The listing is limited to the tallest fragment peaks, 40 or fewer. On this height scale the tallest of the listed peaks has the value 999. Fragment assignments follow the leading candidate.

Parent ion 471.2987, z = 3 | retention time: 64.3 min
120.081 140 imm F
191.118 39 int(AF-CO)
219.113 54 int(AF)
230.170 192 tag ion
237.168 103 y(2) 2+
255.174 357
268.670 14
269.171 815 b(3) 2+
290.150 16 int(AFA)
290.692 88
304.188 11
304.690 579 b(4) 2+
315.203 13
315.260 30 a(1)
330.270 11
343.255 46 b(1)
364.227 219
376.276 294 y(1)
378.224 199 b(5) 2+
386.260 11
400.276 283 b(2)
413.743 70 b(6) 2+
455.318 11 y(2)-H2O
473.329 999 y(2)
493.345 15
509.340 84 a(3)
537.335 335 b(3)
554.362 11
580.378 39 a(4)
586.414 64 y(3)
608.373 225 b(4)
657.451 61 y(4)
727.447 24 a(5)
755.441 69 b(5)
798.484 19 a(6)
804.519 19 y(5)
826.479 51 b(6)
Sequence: (tmt)-IGHAFALPK(tmt)
Conf.: firm, 99%
Modifications: a TMT 6/10/11-plex tag on the N-terminus and a TMT 6/10/11-plex tag on K9
Precursor error: -0.7 ppm
Explained intensity: 87%
Protein match: Adenosine deaminase (Adgf-D, Q9VFS1)
Protein positions: 371-379
Species: Drosophila melanogaster
Measured neutral mass: 1410.874 Da

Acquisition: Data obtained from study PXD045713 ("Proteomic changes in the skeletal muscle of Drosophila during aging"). Source organism: Drosophila melanogaster. Conditions of this sample: run type: fraction series; strain: w1118; material: thorax (skeletal muscle), male; mixed conditions: age 1 week and 8 weeks; fraction: 15. The proteins had been digested by trypsin. Fragmentation was carried out by HCD, with Orbitrap Fusion as the instrument.